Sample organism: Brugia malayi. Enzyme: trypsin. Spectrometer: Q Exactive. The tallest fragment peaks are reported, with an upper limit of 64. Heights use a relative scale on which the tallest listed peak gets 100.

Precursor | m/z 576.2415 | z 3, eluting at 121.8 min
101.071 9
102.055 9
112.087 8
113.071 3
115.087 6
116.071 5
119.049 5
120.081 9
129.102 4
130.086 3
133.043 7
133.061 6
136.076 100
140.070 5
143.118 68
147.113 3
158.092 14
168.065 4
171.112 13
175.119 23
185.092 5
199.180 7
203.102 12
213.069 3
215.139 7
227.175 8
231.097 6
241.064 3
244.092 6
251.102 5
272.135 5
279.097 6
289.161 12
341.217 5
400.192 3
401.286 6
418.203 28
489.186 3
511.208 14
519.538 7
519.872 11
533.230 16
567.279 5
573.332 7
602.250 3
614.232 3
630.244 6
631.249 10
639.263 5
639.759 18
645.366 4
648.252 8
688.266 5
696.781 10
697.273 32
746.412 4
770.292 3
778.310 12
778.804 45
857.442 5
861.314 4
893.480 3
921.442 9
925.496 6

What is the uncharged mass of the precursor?
It comes to 1725.703 Da, via (m/z − 1.00728) × 3.

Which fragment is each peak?
101.07 [immonium Q], 102.06 [immonium E], 112.09 [immonium R-NH3], 133.04 [immonium C(cam)], 136.08 [immonium Y], 143.12 [a2], 158.09 [y1-NH3], 171.11 [b2], 175.12 [y1], 244.09 [int DQ], 251.10 [int YD-CO], 272.14 [y3-NH3], 279.10 [int YD], 289.16 [y3], 400.19 [y4-H2O], 418.20 [y4], 489.19 [int GC[Carbamidomethyl]RN[Deamidated]], 511.21 [y9++], 519.54 [y13+++], 519.87 [y13+++ M+1], 533.23 [y5], 630.24 [y6-H2O], 631.25 [y11-NH3++], 639.76 [y11++], 648.25 [y6], 688.27 [y12-H2O++], 697.27 [y12++], 770.29 [y13-NH3++], 778.80 [y13++]

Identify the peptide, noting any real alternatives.
- GLYDQEGC[Carbamidomethyl]RN[Deamidated]DEGGR [near certain]